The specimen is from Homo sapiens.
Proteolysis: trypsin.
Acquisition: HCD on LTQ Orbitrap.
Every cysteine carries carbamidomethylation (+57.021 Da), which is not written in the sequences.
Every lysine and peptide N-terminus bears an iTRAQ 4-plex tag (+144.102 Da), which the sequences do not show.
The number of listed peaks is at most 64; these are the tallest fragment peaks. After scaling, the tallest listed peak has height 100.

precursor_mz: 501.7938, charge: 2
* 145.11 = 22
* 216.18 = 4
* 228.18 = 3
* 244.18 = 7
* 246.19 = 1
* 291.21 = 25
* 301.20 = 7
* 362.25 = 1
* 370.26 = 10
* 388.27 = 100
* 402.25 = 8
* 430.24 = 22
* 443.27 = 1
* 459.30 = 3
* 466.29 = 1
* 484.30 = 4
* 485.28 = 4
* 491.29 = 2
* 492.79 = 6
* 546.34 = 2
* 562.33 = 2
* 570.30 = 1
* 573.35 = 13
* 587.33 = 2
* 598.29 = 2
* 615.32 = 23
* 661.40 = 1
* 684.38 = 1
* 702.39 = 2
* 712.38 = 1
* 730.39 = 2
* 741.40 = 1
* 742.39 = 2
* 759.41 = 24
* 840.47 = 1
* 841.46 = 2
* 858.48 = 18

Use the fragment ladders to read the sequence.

The precursor m/z of 501.7938 at charge 2+ translates to a neutral mass of 1001.573 Da.

Reading the y ions from the C-terminus, with water plus a proton (19.018) as the start:
y1 291.21: +272.19 = K(+144.10)
y2 388.27: +97.06 = P
y4 573.35: +185.08 = a gap that could be A + N, or G + Q
y5 702.39: +129.04 = E
y6 759.41: +57.02 = G
Mass difference, last y ion to MH+: 243.17 = V with the terminal +144.10

b series | from N-terminus | start H+ (1.007):
b1 244.18: +243.17 = V with the terminal +144.10
b2 301.20: +57.02 = G
b3 430.24: +129.04 = E
b5 615.32: +185.08 = a gap that could be A + N, or G + Q
b6 712.38: +97.06 = P
MH+ minus water minus the last b ion: 272.19 = K(+144.10)

What the steps support is VGE[185.08]PK; they leave the rest open.

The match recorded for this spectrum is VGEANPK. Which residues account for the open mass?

- AN: calculated 185.080, observed 185.08
Whole peptide: calculated 1001.575 Da, measured 1001.573.

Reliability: near certain
Annotated peaks: 145.11 tag ion; 216.18 a_1+; 244.18 b_1+; 291.21 y_1+; 301.20 b_2+; 370.26 y_2-H2O+; 388.27 y_2+; 402.25 a_3+; 430.24 b_3+; 484.30 y_3-H2O+; 485.28 y_3-NH3+; 492.79 precursor-H2O++; 573.35 y_4+; 587.33 a_5+; 598.29 b_5-NH3+; 615.32 b_5+; 684.38 y_5-H2O+; 702.39 y_5+; 712.38 b_6+; 741.40 y_6-H2O+; 742.39 y_6-NH3+; 759.41 y_6+